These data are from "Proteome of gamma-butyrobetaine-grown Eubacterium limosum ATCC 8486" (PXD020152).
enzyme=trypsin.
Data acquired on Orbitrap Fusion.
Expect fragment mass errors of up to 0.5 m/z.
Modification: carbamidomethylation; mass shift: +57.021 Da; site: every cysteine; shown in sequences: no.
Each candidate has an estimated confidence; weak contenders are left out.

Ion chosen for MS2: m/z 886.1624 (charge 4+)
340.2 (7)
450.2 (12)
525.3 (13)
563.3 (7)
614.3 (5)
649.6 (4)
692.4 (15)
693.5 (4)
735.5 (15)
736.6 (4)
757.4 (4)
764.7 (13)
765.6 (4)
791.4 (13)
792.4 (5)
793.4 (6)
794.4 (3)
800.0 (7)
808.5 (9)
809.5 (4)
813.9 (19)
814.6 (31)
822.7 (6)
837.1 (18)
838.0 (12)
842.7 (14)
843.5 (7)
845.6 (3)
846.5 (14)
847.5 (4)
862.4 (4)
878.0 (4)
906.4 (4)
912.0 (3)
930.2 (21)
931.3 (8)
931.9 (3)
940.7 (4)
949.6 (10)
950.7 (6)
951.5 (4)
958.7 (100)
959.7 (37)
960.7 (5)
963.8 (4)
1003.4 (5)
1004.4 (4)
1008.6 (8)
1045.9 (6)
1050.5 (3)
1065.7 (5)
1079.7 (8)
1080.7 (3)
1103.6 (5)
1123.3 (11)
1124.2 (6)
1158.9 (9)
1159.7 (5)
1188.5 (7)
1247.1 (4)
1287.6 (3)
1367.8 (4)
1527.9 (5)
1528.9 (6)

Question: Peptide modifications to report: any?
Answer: The answer is no.

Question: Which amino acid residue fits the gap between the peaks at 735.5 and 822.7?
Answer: Peak-to-peak difference 87.2; matches serine (S), residue mass 87.0.

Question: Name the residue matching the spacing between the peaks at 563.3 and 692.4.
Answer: Gap 129.1: glutamate (E), residue mass 129.0.

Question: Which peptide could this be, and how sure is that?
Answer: {"IIIGGAPISQEFADDVGADGYSEDASTAVELCDR": "almost certain"}

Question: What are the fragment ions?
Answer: 450.2 (y3), 563.3 (y4), 692.4 (y5), 791.4 (y6), 862.4 (y7), 1050.5 (y9), 808.5 (y14²⁺), 837.1 (y15²⁺), 930.2 (y17²⁺), 958.7 (y18²⁺), 1065.7 (y20²⁺), 1123.3 (y21²⁺), 1158.9 (y22²⁺), 340.2 (b3), 525.3 (b6), 735.5 (b8), 822.7 (b9), 1079.7 (b11), 1527.9 (b15), 764.7 (b15²⁺), 813.9 (b16²⁺), 842.7 (b17²⁺), 878.0 (b18²⁺), 1103.6 (y10-H2O), 949.6 (y18-H2O²⁺), 1287.6 (y24-H2O²⁺), 693.5 (y5 iso1), 736.6 (b8 iso1), 792.4 (y6 iso1), 1080.7 (b11 iso1)

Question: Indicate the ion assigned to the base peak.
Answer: That peak, m/z 958.7, is y18²⁺: the last 18 residues (GADGYSEDASTAVELCDR), charge 2+.

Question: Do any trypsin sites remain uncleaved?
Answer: It has none.